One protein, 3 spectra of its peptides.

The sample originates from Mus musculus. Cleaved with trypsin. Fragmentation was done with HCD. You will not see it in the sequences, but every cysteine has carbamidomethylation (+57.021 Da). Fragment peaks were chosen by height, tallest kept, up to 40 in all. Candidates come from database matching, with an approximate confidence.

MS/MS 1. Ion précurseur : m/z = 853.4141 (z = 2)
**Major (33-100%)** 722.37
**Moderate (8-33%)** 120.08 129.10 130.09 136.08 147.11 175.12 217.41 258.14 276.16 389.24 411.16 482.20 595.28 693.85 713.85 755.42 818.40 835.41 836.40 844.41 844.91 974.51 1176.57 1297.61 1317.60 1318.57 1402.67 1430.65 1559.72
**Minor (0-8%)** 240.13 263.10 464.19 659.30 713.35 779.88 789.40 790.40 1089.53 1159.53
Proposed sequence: FDGPISDRPMSNLEK [firm, 99%]
Peak annotations: 120.08: F immonium | 129.10: y1-H2O | 130.09: y1-NH3 | 147.11: y1 | 258.14: y2-H2O | 263.10: b2 | 276.16: y2 | 389.24: y3 | 659.30: b12 2+ | 693.85: y12 2+ | 713.35: y13-H2O 2+ | 713.85: y13-NH3 2+ | 722.37: y13 2+ | 779.88: y14 2+ | 818.40: y7 | 844.41: prec-H2O 2+ | 844.91: prec-NH3 2+ | 974.51: y8 | 1089.53: y9 | 1159.53: y10-NH3 | 1176.57: y10 | 1317.60: b12 | 1430.65: b13 | 1559.72: b14

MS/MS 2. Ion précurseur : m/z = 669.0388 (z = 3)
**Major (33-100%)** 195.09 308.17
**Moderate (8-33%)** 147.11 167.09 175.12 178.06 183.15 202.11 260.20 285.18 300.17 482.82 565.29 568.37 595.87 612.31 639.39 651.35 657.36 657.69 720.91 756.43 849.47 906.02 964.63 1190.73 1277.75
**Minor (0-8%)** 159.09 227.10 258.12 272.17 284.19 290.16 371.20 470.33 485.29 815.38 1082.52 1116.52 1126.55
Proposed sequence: GHLWAYSPEPLRQPLLK [firm, 99%]
Peak annotations: 147.11: y1 | 159.09: W immonium | 167.09: a2 | 195.09: b2 | 227.10: internal PE | 258.12: internal WA | 260.20: y2 | 272.17: internal LW-CO | 290.16: b3-H2O | 300.17: internal LW | 308.17: b3 | 470.33: y4 | 482.82: y8 2+ | 565.29: b5 | 595.87: y10 2+ | 720.91: y12 2+ | 756.43: y13 2+ | 815.38: b7 | 849.47: y14 2+ | 906.02: y15 2+ | 964.63: y8 | 1190.73: y10 | 1277.75: y11

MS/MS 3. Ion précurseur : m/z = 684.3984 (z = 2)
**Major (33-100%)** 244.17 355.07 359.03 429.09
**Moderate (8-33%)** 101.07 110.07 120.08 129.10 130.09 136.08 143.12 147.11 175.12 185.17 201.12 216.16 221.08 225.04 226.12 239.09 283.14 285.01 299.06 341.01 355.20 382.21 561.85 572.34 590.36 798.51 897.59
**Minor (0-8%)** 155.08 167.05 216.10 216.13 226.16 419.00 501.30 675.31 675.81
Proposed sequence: STGPQVILAKEPK [firm, 99%]
Peak annotations: 101.07: Q immonium | 129.10: y1-H2O | 130.09: y1-NH3 | 147.11: y1 | 226.16: y2-H2O | 244.17: y2 | 283.14: internal GPQ | 355.20: y3-H2O | 382.21: internal GPQV | 501.30: y4 | 561.85: y10 2+ | 572.34: y5 | 590.36: y11 2+ | 798.51: y7

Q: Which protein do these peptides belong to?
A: Unconventional myosin-VIIb (Myo7b, Q99MZ6).